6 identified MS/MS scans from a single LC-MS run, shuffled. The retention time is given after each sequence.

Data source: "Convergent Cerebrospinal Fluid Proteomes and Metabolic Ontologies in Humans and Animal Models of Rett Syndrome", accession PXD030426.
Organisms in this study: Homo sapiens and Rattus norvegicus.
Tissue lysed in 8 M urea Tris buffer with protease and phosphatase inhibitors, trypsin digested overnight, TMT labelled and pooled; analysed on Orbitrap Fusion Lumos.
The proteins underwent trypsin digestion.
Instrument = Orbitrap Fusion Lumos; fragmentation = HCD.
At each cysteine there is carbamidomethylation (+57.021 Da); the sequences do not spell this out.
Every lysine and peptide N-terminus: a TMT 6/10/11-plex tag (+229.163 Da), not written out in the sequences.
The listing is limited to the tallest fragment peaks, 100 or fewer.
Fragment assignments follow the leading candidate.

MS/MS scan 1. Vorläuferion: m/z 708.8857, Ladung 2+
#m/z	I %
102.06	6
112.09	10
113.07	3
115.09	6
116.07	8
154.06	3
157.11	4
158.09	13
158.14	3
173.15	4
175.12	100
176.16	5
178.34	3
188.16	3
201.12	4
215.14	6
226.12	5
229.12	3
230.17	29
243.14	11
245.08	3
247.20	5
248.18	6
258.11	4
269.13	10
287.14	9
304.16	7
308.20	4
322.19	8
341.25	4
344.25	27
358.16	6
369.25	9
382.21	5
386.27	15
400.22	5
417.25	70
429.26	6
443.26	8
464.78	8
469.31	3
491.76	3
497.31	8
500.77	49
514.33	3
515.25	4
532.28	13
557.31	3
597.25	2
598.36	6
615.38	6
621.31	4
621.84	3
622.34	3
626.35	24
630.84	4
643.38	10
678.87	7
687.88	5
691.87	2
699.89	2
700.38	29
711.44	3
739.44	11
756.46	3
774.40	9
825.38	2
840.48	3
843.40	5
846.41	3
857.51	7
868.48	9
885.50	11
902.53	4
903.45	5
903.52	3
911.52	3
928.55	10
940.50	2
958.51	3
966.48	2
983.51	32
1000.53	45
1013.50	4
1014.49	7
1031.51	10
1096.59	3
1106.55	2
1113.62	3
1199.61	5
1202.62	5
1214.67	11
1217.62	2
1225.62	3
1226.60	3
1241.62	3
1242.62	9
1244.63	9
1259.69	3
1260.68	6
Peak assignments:
y1 +R 175.12
y2 +E 304.16
y3 +L 417.25
y4 +D 532.28
y6 +LE 774.40
y7 +E 903.45
y8 +Q 1031.51
b1 +R 386.27
b2 +Q 514.33
b3 +E 643.38
b4 +L 756.46
b5 +E 885.50
b5++ 443.26
b6 +D 1000.53
b6++ 500.77
b7 +L 1113.62
b7++ 557.31
b8++ +E 621.84
y1-H2O 157.11
y1-NH3 158.09
y2-NH3 287.14
y3-NH3 400.22
y4-NH3 515.25
y8-H2O 1013.50
y8-NH3 1014.49
b2-NH3 497.31
b3-NH3 626.35
b4-NH3 739.44
b5-NH3 868.48
b6-NH3 983.51
b6-H2O++ 491.76
b7-NH3 1096.59
a3 615.38
a5 857.51
p-H2O++ 699.89
p-NH3++ 700.38
internal DL-CO 201.12
internal EL-CO 215.14
internal DL 229.12
internal EL 243.14
internal ED 245.08
internal QE 258.11
internal LED 358.16
immonium E 102.06
immonium R-NH3 112.09
cleaved tag 230.17
b8++ isotope 622.34
First choice: RQELEDLER
How sure: almost certain, 99%
RT: 41.2 min

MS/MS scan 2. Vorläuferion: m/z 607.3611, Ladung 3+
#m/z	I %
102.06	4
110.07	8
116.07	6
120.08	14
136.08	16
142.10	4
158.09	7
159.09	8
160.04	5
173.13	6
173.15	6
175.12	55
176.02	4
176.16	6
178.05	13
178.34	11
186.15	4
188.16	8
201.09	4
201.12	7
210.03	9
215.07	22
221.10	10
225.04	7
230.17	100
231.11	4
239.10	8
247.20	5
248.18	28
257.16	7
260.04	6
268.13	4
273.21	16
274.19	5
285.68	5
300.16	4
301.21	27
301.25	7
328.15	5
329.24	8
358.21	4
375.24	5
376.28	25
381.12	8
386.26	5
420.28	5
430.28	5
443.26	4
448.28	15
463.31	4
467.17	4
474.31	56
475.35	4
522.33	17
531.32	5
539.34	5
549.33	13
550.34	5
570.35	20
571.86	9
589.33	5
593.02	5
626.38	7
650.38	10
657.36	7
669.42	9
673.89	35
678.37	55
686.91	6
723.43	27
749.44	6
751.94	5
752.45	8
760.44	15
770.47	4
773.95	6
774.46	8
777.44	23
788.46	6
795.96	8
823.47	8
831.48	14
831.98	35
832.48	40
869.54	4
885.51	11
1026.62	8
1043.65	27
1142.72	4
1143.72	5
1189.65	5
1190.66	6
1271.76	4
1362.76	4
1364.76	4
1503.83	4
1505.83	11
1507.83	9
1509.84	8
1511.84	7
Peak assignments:
y1 +R 175.12
y2 +V 274.19
y3 +T 375.24
y4 +V 474.31
y5 +D 589.33
y7 +PK 1043.65
y7++ 522.33
y8 +V 1142.72
y8++ 571.86
y9 +E 1271.76
y10++ +T 686.91
y11++ +F 760.44
b1 +A 301.21
b2 +F 448.28
b3 +T 549.33
b4 +E 678.37
b5 +V 777.44
b8++ +PKD 673.89
b9++ +V 723.43
b10++ +T 773.95
y1-NH3 158.09
y2-NH3 257.16
y3-NH3 358.21
y7-NH3 1026.62
b3-H2O 531.32
a1 273.21
a2 420.28
a4 650.38
a5 749.44
internal VT-CO 173.13
internal VT 201.12
internal PKD 570.35
internal VPKD 669.42
internal PKDVT 770.47
internal PKDVTV 869.54
immonium E 102.06
immonium F 120.08
cleaved tag 230.17
b10++ isotope 774.46
y8 isotope 1143.72
First choice: AFTEVPKDVTVR
How sure: almost certain, 99%
RT: 59.3 min

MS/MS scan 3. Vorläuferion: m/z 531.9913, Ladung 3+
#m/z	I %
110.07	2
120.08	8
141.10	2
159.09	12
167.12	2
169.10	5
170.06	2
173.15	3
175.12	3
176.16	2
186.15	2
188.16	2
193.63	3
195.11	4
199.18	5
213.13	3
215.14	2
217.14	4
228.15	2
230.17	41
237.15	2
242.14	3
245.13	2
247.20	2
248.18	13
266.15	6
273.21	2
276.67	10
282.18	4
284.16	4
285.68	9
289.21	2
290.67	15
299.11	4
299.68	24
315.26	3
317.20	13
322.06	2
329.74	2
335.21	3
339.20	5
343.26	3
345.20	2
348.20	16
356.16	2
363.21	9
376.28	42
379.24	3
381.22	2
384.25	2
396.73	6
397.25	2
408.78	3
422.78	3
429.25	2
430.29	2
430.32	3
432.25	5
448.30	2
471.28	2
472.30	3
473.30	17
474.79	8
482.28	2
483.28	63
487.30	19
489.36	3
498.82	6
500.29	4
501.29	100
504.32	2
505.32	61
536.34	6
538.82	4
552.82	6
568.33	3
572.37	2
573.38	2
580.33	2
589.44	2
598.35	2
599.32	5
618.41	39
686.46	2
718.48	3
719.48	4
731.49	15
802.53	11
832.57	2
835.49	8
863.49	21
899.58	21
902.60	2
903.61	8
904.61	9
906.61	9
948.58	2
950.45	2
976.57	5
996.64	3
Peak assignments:
y1 +K 376.28
y2 +E 505.32
y3 +L 618.41
y4 +L 731.49
y5 +A 802.53
y6 +P 899.58
y7 +P 996.64
y7++ 498.82
b1 +S 317.20
b3 +PS 501.29
b4 +P 598.35
b7 +PPA 863.49
b8 +L 976.57
b3-H2O 483.28
b4-H2O 580.33
a1 289.21
a3 473.30
a7 835.49
a8 948.58
internal PA-CO 141.10
internal PP-CO 167.12
internal PA 169.10
internal PP 195.11
internal PPA 266.15
internal PAL 282.18
internal PPPA 363.21
internal PPAL 379.24
cleaved tag 230.17
First choice: SPSPPPALLEK
How sure: almost certain, 99%
RT: 60.3 min

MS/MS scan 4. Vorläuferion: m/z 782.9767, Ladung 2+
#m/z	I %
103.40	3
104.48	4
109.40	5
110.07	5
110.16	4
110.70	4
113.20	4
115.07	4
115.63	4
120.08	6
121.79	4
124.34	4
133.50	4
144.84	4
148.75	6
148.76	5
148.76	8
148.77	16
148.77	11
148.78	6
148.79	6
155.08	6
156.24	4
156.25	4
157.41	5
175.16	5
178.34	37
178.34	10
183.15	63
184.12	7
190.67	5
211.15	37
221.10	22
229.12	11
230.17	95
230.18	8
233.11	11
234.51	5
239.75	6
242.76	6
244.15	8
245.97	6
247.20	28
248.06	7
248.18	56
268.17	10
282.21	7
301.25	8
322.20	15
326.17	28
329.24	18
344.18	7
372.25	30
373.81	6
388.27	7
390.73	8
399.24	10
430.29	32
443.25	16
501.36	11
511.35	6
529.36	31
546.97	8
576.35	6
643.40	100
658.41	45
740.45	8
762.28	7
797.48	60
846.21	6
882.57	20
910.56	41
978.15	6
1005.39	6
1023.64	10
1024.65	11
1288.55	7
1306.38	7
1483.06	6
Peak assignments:
y2 +DV 233.11
y4 +PL 443.25
b1 +V 329.24
b2 +T 430.29
b3 +V 529.36
b4 +N 643.40
b5 +P 740.45
b6 +G 797.48
b7 +L 910.56
b8 +L 1023.64
b3-H2O 511.35
a1 301.25
a3 501.36
a7 882.57
internal PGL 268.17
internal PLD 326.17
cleaved tag 230.17
b8 isotope 1024.65
First choice: VTVNPGLLVPLDV
How sure: almost certain, 99%
RT: 109.9 min

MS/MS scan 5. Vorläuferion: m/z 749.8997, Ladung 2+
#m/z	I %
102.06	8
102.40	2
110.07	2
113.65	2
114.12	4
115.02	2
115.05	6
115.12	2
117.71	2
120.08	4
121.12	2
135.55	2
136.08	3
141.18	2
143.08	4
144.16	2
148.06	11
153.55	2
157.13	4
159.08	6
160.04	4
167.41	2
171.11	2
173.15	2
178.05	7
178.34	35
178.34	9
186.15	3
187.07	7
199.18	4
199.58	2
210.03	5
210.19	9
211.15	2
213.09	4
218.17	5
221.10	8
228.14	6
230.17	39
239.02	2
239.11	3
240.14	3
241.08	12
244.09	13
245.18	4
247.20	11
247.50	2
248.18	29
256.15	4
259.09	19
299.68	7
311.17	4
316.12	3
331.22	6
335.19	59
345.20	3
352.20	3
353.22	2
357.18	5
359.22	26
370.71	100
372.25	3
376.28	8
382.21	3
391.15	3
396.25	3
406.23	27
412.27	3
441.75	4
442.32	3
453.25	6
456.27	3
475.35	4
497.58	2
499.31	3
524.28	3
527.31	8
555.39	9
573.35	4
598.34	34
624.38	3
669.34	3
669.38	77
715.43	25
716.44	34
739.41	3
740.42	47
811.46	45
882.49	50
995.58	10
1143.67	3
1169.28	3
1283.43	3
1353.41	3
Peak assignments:
y1 +E 148.06
y4 +GGE 391.15
b1 +E 359.22
b2 +P 456.27
b3 +A 527.31
b4 +A 598.34
b5 +A 669.38
b6 +A 740.42
b7 +A 811.46
b8 +A 882.49
b9 +L 995.58
y2-H2O 259.09
y3-H2O 316.12
a1 331.22
a3 499.31
internal LGG 228.14
internal PAA 240.14
internal GGE 244.09
internal PAAA 311.17
internal LGGE 357.18
internal PAAAA 382.21
internal PAAAAA 453.25
immonium E 102.06
cleaved tag 230.17
First choice: EPAAAAAALLGGEE
How sure: almost certain, 99%
RT: 90.7 min

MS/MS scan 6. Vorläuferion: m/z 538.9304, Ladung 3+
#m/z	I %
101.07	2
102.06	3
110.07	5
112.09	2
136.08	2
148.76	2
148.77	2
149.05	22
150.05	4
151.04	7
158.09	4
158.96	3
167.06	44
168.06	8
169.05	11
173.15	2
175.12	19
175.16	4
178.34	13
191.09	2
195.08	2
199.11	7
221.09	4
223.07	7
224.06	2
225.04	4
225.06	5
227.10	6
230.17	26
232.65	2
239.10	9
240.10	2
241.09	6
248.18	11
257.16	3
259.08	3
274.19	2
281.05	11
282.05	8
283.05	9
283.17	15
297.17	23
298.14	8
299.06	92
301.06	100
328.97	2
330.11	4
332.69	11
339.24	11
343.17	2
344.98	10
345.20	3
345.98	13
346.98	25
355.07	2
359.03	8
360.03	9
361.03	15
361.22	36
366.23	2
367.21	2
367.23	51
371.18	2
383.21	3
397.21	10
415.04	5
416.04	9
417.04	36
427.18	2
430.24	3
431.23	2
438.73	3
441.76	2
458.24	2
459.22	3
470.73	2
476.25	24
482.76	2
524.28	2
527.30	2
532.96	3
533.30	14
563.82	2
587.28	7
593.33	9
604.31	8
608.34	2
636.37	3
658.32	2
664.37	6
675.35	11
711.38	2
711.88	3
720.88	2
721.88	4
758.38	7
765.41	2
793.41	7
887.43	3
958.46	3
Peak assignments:
y1 +R 175.12
y2 +V 274.19
y3 +S 361.22
y4 +N(+0.98) 476.25
y5 +Q 604.31
y6 +A 675.35
b1 +H 367.23
b2++ +P 232.65
b3 +E 593.33
b3++ 297.17
b4 +A 664.37
b4++ 332.69
b5 +E 793.41
b5++ 397.21
b6++ +M(+15.99) 470.73
y1-NH3 158.09
y2-NH3 257.16
y4-H2O 458.24
y4-NH3 459.22
y5-NH3 587.28
y6-NH3 658.32
y7-CH4SO 758.38
y8-CH4SO 887.43
y9-CH4SO 958.46
a1 339.24
a4 636.37
a5 765.41
internal PEA 298.14
internal PEAE 427.18
immonium Q 101.07
immonium E 102.06
immonium H 110.07
immonium R-NH3 112.09
cleaved tag 230.17
First choice: HPEAEM(+15.99)AQN(+0.98)SVR
How sure: almost certain, 99%
RT: 19.1 min